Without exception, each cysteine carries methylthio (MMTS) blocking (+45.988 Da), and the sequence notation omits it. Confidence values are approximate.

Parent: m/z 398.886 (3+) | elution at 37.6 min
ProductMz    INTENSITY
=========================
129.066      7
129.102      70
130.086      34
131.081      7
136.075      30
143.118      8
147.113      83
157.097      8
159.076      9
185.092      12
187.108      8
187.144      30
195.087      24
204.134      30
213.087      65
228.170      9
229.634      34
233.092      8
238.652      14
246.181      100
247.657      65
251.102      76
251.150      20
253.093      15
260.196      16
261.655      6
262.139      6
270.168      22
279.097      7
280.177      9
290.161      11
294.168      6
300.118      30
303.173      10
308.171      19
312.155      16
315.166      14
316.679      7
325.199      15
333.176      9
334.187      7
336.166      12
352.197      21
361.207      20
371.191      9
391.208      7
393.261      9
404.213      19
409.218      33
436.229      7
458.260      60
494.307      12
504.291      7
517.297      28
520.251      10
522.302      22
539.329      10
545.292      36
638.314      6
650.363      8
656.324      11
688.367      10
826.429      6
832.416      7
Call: TLHGLQSPDVK
Confidence: 99%
Competing matches: none in contention
Modified residues: none
Theoretical neutral mass: 1193.6404 Da
Neutral mass: 1193.636 Da
Peak labels: y1 (147.113) | y2 (246.181) | y3 (361.207) | y4 (458.260) | y4 2+ (229.634) | y5 (545.292) | b3 (352.197) | b4 (409.218) | b5 (522.302) | b5 2+ (261.655) | b6 (650.363) | y1-H2O (129.102) | y1-NH3 (130.086) | y2-H2O (228.170) | y6-NH3 (656.324) | y8-NH3 (826.429) | b3-H2O (334.187) | b4-H2O (391.208) | b5-H2O (504.291) | b6-H2O 2+ (316.679) | a2 (187.144) | a5 (494.307) | SPD internal (300.118) | LHG internal (308.171) | PDV internal (312.155) | HGLQ internal (436.229)

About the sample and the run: The sample derives from Marchantia polymorpha. For digestion, trypsin was used. Instrument: Orbitrap Exploris 480 (fragmentation by HCD).